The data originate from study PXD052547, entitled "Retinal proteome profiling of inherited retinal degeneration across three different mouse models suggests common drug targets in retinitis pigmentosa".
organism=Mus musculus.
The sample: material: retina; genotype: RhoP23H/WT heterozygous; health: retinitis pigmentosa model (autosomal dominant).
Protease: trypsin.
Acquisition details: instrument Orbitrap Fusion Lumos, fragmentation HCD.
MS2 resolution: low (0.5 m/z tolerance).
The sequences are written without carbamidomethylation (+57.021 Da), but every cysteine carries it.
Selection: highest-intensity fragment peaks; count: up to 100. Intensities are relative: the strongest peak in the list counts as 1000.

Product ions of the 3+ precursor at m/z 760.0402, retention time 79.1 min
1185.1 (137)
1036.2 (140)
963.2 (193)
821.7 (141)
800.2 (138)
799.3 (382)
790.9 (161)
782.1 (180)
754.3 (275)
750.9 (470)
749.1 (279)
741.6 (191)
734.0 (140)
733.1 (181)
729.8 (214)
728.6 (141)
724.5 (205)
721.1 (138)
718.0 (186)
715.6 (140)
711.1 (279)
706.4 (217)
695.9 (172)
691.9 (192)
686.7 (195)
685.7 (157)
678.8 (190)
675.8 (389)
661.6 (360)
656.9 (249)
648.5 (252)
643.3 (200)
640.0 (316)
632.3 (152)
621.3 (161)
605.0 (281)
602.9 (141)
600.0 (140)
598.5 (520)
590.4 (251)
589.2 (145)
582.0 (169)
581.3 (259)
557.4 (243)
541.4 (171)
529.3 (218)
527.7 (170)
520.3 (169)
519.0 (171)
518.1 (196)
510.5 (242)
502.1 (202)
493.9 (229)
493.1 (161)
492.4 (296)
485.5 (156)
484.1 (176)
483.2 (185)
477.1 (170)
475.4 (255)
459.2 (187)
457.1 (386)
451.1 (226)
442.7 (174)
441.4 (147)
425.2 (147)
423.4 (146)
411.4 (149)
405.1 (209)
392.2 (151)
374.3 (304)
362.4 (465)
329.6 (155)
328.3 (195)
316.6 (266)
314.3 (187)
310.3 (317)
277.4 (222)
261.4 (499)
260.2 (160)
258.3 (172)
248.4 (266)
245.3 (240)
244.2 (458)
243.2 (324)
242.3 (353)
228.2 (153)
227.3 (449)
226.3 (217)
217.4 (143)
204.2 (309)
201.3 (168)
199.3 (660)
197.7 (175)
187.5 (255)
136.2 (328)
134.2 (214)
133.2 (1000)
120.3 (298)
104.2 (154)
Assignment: QEPLLFALAVCSQCADINTK, 90%
Formula: C98H160N26O32S2; Mass error: -6.4 ppm; Intensity explained: 13%; Bonds covered: 9 of 19; Protein: RNA-binding protein Ro60 (RO60, O08848); Protein positions: 89-108; Observed mass: 2277.099 Da; Residues whose order the peaks leave open: Q1-E2, P3-F6, A7-A9, V10-Q13, T19-K20
Fragment assignments: {"imm(F)": 120.3, "y2": 248.4, "b2": 258.3, "y3": 362.4, "y4": 475.4, "y5": 590.4, "y11++": 648.5, "y6": 661.6, "b6": 728.6, "b13++": 729.8, "p-H2O+++": 754.3, "y7": 821.7}